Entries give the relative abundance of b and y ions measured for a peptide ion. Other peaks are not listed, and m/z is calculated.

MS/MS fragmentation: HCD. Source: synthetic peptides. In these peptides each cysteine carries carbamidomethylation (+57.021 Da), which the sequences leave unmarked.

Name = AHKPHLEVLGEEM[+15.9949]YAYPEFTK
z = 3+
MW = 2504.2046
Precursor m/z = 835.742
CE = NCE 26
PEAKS
147.1128/9% = y1
209.1033/51% = b2
248.1605/12% = y2
311.1658/4% = y5^2+
337.1983/8% = b3
395.2289/12% = y3
407.2219/11% = b7^2+
456.7561/35% = b8^2+
513.2982/38% = b9^2+
524.2715/5% = y4
541.8089/5% = b10^2+
571.3099/8% = b5
583.2654/7% = y9^2+
606.3302/27% = b11^2+
621.3243/100% = y5
647.7866/6% = y10^2+
670.8515/40% = b12^2+
684.3940/6% = b6
744.3692/37% = b13^2+
784.3876/66% = y6
797.3607/7% = y13^2+
825.9009/30% = b14^2+
855.4247/50% = y7
861.4194/37% = b15^2+
912.5050/19% = b8
942.9511/31% = b16^2+
1018.4880/42% = y8
1025.5891/17% = b9
1036.4877/6% = y17^2+
1055.9988/6% = b18^2+
1082.6106/7% = b10
1149.0615/11% = y19^2+
1165.5234/20% = y9
1180.0568/5% = b20^2+
1211.6531/12% = b11
1294.5660/9% = y10
1340.6957/6% = b12
1480.6301/21% = y12
1593.7141/5% = y13

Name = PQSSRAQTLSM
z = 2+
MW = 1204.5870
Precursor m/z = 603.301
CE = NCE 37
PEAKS
150.0583/53% = y1
226.1186/62% = b2
237.0903/65% = y2
278.6455/2% = b5^2+
313.1506/16% = b3
378.1934/40% = b7^2+
428.7172/47% = b8^2+
447.2291/5% = y8^2+
485.2592/4% = b9^2+
528.7753/3% = b10^2+
556.2838/11% = b5
627.3209/9% = b6
755.3795/26% = b7
806.4189/5% = y7
856.4272/48% = b8
893.4509/14% = y8
969.5112/21% = b9
980.4830/100% = y9
1056.5432/10% = b10
1108.5415/53% = y10

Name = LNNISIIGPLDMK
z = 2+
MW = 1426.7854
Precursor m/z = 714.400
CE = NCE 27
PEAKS
147.1128/2% = y1
228.1343/33% = b2
278.1533/7% = y2
342.1772/53% = b3
393.1802/3% = y3
455.2613/15% = b4
542.2933/4% = b5
603.3171/16% = y5
655.3774/6% = b6
657.8579/1% = y12^2+
660.3385/59% = y6
768.4614/2% = b7
773.4226/47% = y7
825.4828/1% = b8
886.5067/19% = y8
973.5387/100% = y9
1086.6228/14% = y10
1200.6656/15% = y11
1314.7086/1% = y12

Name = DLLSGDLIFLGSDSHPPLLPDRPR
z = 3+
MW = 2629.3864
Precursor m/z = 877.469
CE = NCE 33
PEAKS
175.1190/5% = y1
214.6400/2% = y3^2+
229.1183/92% = b2
272.1717/7% = y2
320.6799/4% = y5^2+
342.2024/24% = b3
428.2728/25% = y3
429.2344/4% = b4
482.2903/3% = y8^2+
486.2558/10% = b5
530.8167/24% = y9^2+
599.3462/7% = y10^2+
601.2828/8% = b6
640.3525/6% = y5
642.8622/37% = y11^2+
700.3757/5% = y12^2+
743.8917/6% = y13^2+
753.4366/3% = y6
772.4024/34% = y14^2+
828.9445/21% = y15^2+
902.4786/58% = y16^2+
959.0207/35% = y17^2+
1015.5627/31% = y18^2+
1060.6262/14% = y9
1073.0762/12% = y19^2+
1101.5869/38% = y20^2+
1102.0677/53% = b21^2+
1145.1029/100% = y21^2+
1201.6450/34% = y22^2+
1284.7172/6% = y11

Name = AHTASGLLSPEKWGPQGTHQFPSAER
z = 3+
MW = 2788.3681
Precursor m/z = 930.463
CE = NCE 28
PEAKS
175.1190/15% = y1
209.1033/100% = b2
310.1510/41% = b3
559.2834/21% = y5
638.3256/23% = b7
677.8286/13% = y12^2+
706.3393/33% = y13^2+
706.3519/33% = y6
751.4097/21% = b8
799.3790/15% = y14^2+
834.4105/24% = y7
838.4418/13% = b9
971.4694/12% = y8
976.4741/38% = y17^2+
1019.9901/54% = y18^2+
1042.5190/12% = b20^2+
1076.5321/41% = y19^2+
1129.5385/10% = y10
1133.0742/14% = y20^2+
1161.5850/41% = y21^2+
1205.1010/46% = y22^2+
1240.6195/36% = y23^2+
1291.1433/84% = y24^2+
1354.6498/13% = y12
1411.6713/22% = y13

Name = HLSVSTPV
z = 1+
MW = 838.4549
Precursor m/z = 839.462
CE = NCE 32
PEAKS
215.1390/30% = y2
251.1503/100% = b2
316.1867/4% = y3
338.1823/32% = b3
403.2187/1% = y4
437.2507/37% = b4
524.2827/19% = b5
589.3192/40% = y6
625.3304/37% = b6
722.3832/1% = b7

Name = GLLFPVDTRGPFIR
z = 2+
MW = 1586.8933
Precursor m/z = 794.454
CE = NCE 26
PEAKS
171.1128/2% = b2
175.1190/28% = y1
284.1969/34% = b3
423.7509/100% = y7^2+
431.2653/12% = b4
481.2643/2% = y8^2+
532.3242/2% = y4
579.3250/21% = y10^2+
589.3456/7% = y5
652.8591/13% = y11^2+
709.4012/9% = y12^2+
742.4134/22% = b7
846.4944/57% = y7
999.5622/8% = b9
1157.6426/14% = y10
1300.7048/2% = b12
1413.7889/13% = b13

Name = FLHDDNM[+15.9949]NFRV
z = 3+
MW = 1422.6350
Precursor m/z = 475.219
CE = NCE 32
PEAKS
118.0863/13% = y1
257.1264/3% = b4^2+
261.1598/8% = b2
274.1874/42% = y2
314.6399/4% = b5^2+
371.6614/5% = b6^2+
398.2187/28% = b3
421.2558/89% = y3
513.2456/13% = b4
535.2987/100% = y4
582.2485/9% = y9^2+
628.2725/27% = b5
682.3341/6% = y5
742.3155/42% = b6
889.3509/4% = b7
911.4040/2% = y7

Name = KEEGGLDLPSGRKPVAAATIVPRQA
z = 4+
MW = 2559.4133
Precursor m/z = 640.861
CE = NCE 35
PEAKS
218.1135/1% = y2
236.1373/8% = y4^2+
251.1188/1% = b5^2+
258.1448/4% = b2
285.6715/3% = y5^2+
365.1743/4% = b7^2+
374.2146/3% = y3
387.1874/5% = b3
392.7374/1% = y7^2+
421.7163/1% = b8^2+
428.2560/1% = y8^2+
444.2089/2% = b4
470.2427/1% = b9^2+
471.2674/100% = y4
499.2931/1% = y10^2+
501.2303/6% = b5
521.9545/1% = b15^3+
570.3358/59% = y5
573.6723/2% = y17^3+
592.9916/1% = b18^3+
611.3670/2% = y18^3+
614.3144/9% = b6
620.3200/1% = b12^2+
626.6742/2% = b19^3+
649.7094/2% = y19^3+
664.3688/1% = b20^3+
683.4199/31% = y6
725.4183/1% = y22^3+
729.3414/44% = b7
732.8939/1% = b14^2+
739.4517/1% = y14^2+
767.9625/1% = y15^2+
768.4325/5% = y23^3+
782.4281/4% = b15^2+
784.4676/26% = y7
811.4785/5% = y16^2+
817.9467/4% = b16^2+
842.4254/14% = b8
853.4652/4% = b17^2+
855.5047/12% = y8
860.0048/21% = y17^2+
888.9838/4% = b18^2+
916.5469/2% = y18^2+
926.5418/6% = y9
939.5076/7% = b19^2+
974.0604/1% = y19^2+
996.0496/1% = b20^2+
997.5789/3% = y10
1193.7001/1% = y12